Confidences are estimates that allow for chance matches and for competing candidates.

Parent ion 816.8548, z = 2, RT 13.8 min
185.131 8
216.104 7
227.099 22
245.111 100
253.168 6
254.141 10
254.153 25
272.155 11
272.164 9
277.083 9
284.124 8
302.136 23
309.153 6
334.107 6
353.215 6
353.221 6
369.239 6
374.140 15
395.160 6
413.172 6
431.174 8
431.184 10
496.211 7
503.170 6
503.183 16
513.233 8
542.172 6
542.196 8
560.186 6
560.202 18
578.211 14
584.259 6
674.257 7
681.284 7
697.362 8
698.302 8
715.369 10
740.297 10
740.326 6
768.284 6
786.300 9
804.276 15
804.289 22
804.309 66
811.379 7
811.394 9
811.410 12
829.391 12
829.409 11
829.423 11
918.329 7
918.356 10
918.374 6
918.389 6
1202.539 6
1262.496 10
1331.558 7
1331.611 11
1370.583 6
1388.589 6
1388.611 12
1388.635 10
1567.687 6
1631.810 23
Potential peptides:
#1 ALSVSQENPEM(ox)EGPE	0.99
Molecular formula: C66H105N17O29S
Calculated mass: 1631.6985 Da
Intensity explained: 58%
Bonds covered: 9 of 14
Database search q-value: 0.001
Protein match: Golgi membrane protein 1 (GOLM1, Q8NBJ4)
Organism: Homo sapiens
Ions assigned: 185.131 b2; 227.099 y2-18; 245.111 y2; 254.153 b3-18; 272.164 b3; 277.083 EM(ox) internal; 284.124 y3-18; 302.136 y3; 334.107 M(ox)EG internal; 353.221 b4-18; 374.140 PEM(ox) internal; 413.172 y4-18; 431.174 y4; 503.183 PEM(ox)E internal; 560.202 y5-18; 578.211 y5; 697.362 b7-18; 715.369 b7; 786.300 y7-18; 804.309 y7; 811.394 b8-18; 829.409 b8; 918.356 y8; 1202.539 b11; 1262.496 y11; 1331.558 b12; 1370.583 b13-18; 1388.589 b13

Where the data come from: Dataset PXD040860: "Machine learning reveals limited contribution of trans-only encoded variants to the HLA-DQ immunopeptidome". This one is from Homo sapiens. Sample details: run type: fraction series; strain: IHW09023; material: HLA-homozygous B lymphoblastoid cells; medium: RPMI with 15% fetal bovine serum and sodium pyruvate; extract: HLA-DQ-bound peptides (SPVL3 antibody affinity eluate); fraction: RP-HPLC fraction 19. There was no protease digestion in this experiment. Data were collected on TripleTOF 5600.